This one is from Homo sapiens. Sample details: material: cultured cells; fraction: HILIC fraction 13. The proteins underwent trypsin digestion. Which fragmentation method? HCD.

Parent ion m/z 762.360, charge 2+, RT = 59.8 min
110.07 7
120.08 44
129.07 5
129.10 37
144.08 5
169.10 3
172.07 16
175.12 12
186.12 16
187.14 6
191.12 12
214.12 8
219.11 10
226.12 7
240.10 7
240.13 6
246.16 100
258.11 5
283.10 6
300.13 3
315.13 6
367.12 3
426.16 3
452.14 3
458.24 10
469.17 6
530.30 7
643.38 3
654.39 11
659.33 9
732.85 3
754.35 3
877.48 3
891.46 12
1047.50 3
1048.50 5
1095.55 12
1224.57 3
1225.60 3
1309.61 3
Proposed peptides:
1. [+43.0058]-QQEGFKGTFPDAR (confidence 90%)
PTMs: carbamylation on the N-terminus | Intensity explained: 62% | Taxon: Homo sapiens | Precursor neutral mass: 1522.705 Da | Stretches of unproven order: G4-F5, K6-F9, P10-D11
Assignments:
y2: 246.16
imm(F): 120.08
b1: 172.07
int KG: 186.12
y1: 175.12
y8: 891.46
y10: 1095.55
y4: 458.24
int QE-H2O: 240.10
b4-NH3: 469.17
b2-NH3: 283.10
int QEG: 315.13
int QE: 258.11
a1: 144.08
b2: 300.13